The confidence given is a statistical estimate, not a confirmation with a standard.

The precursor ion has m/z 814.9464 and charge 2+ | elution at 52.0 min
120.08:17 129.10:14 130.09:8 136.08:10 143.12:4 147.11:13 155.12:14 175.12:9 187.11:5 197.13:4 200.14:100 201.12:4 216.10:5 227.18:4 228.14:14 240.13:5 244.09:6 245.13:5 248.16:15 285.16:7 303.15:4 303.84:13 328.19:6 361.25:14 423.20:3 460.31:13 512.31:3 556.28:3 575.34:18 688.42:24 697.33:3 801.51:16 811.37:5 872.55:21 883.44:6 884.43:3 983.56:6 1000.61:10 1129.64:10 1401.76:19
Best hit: [+57.0215]-GIGTNEQAIIDVLTK
ID confidence: 60%
Fragment assignments:
120.08 17 n/a
129.10 14 y(1)-H2O
130.09 8 y(1)-NH3
136.08 10 n/a
143.12 4 n/a
147.11 13 y(1)
155.12 14 n/a
175.12 9 n/a
187.11 5 n/a
197.13 4 n/a
200.14 100 a(2)
201.12 4 n/a
216.10 5 internal TN
227.18 4 internal II
228.14 14 b(2)
240.13 5 n/a
244.09 6 internal NE
245.13 5 n/a
248.16 15 y(2)
285.16 7 b(3)
303.15 4 n/a
303.84 13 n/a
328.19 6 internal IDV
361.25 14 y(3)
423.20 3 n/a
460.31 13 y(4)
512.31 3 n/a
556.28 3 n/a
575.34 18 y(5)
688.42 24 y(6)
697.33 3 n/a
801.51 16 y(7)
811.37 5 b(8)-NH3
872.55 21 y(8)
883.44 6 n/a
884.43 3 n/a
983.56 6 n/a
1000.61 10 y(9)
1129.64 10 y(10)
1401.76 19 y(13)

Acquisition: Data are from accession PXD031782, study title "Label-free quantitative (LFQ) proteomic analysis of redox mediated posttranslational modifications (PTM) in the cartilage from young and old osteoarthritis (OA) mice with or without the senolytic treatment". The sample material stems from Mus musculus. Recorded for this sample: strain: C57BL/6; material: knee joint cartilage; health: osteoarthritis (anterior cruciate ligament transection). For digestion, trypsin was used. The spectra were recorded on Q Exactive HF.